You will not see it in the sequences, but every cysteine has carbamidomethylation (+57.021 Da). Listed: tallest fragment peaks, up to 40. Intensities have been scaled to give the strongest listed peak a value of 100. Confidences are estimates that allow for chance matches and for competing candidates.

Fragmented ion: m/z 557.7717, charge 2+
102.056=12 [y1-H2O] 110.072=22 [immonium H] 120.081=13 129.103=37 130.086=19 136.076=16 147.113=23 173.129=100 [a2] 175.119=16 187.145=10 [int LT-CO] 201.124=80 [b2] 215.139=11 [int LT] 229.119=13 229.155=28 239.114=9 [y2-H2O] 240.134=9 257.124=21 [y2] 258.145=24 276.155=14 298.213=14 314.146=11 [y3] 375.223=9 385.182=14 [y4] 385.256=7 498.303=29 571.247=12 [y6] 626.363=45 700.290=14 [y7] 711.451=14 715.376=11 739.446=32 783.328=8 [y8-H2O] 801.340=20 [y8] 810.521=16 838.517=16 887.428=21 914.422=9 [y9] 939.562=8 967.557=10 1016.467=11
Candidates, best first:
  SLLTEADAGHT (confidence 99%)
Modified residues: none
Formula: C46H75N13O19
Monoisotopic mass: 1113.5302 Da
Precursor mass error: -1.2 ppm
Intensity explained: 44%
Cleavages seen: 7 of 10
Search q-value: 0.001
Protein: Myoferlin (MYOF, Q9NZM1)
Protein's organism: Homo sapiens
Specificity: one end was not made by the enzyme
Residues whose order the peaks leave open: S1-L2, A6-D7, H10-T11

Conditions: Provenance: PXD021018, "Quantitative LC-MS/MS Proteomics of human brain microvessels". Sample from Homo sapiens. The sample: material: brain microvessels; extract: tryptic peptides (FASP). For digestion, trypsin was used. MS2 spectra: HCD, acquired on Q Exactive HF.